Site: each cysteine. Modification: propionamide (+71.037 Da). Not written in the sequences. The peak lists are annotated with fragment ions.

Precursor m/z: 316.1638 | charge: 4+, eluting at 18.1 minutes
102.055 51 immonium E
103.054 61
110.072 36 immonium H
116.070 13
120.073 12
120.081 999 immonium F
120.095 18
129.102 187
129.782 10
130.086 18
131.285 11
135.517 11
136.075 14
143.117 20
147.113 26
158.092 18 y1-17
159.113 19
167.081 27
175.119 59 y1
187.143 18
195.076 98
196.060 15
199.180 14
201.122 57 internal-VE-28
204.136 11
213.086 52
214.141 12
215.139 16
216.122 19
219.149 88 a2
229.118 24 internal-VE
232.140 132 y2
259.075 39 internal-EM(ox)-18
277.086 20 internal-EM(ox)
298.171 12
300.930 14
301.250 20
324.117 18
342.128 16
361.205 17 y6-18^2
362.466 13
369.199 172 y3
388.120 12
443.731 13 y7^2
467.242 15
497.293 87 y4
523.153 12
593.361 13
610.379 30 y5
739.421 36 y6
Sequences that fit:
* FVEM(ox)EIKHGR: 99%
Chemical formula: C55H88N16O16S
Explained intensity: 69%
Backbone bonds with an ion: 7 of 9
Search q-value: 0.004
Measured neutral mass: 1260.626 Da

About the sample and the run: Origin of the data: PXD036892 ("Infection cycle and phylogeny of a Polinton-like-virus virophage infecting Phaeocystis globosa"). Protease used: trypsin. The fragmentation method was HCD.